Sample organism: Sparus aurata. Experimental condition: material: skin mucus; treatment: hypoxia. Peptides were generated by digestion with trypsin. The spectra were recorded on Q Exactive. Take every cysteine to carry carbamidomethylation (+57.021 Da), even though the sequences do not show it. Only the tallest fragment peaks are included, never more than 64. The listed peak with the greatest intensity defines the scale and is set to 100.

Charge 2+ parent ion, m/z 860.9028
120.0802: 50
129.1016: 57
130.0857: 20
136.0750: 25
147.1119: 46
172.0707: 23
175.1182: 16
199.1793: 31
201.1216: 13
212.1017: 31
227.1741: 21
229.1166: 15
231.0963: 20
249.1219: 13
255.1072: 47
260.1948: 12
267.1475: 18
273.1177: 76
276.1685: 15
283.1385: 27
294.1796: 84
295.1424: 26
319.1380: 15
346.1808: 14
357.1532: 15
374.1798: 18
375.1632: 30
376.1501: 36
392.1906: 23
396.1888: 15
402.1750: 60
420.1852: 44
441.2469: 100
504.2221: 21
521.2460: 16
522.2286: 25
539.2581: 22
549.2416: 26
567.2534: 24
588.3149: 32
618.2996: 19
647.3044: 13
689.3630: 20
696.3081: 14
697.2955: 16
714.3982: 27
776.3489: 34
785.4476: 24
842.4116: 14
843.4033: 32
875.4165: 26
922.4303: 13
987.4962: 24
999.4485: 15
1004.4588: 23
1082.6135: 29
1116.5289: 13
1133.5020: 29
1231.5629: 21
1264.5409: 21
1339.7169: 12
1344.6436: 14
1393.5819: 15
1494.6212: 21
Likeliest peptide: LITEMEEVESNEAAR [98%]
Modified residues: none; Formula: C70H117N19O29S; Protein's organism: Sparus aurata; Residues the ladder does not order: S10-A14
Interpreted peaks:
120.0802: 50 ?
129.1016: 57 ?
130.0857: 20 ?
136.0750: 25 ?
147.1119: 46 ?
172.0707: 23 ?
175.1182: 16 y1
199.1793: 31 a2
201.1216: 13 ?
212.1017: 31 ?
227.1741: 21 b2
229.1166: 15 ?
231.0963: 20 ?
249.1219: 13 ?
255.1072: 47 ?
260.1948: 12 ?
267.1475: 18 ?
273.1177: 76 ?
276.1685: 15 ?
283.1385: 27 ?
294.1796: 84 ?
295.1424: 26 ?
319.1380: 15 ?
346.1808: 14 ?
357.1532: 15 ?
374.1798: 18 ?
375.1632: 30 ?
376.1501: 36 ?
392.1906: 23 ?
396.1888: 15 ?
402.1750: 60 ?
420.1852: 44 ?
441.2469: 100 ?
504.2221: 21 ?
521.2460: 16 ?
522.2286: 25 ?
539.2581: 22 ?
549.2416: 26 ?
567.2534: 24 y10(2+)
588.3149: 32 ?
618.2996: 19 ?
647.3044: 13 y6
689.3630: 20 ?
696.3081: 14 ?
697.2955: 16 y12(2+)
714.3982: 27 ?
776.3489: 34 y7
785.4476: 24 ?
842.4116: 14 ?
843.4033: 32 ?
875.4165: 26 y8
922.4303: 13 ?
987.4962: 24 ?
999.4485: 15 ?
1004.4588: 23 y9
1082.6135: 29 ?
1116.5289: 13 ?
1133.5020: 29 y10
1231.5629: 21 ?
1264.5409: 21 y11
1339.7169: 12 ?
1344.6436: 14 ?
1393.5819: 15 y12
1494.6212: 21 y13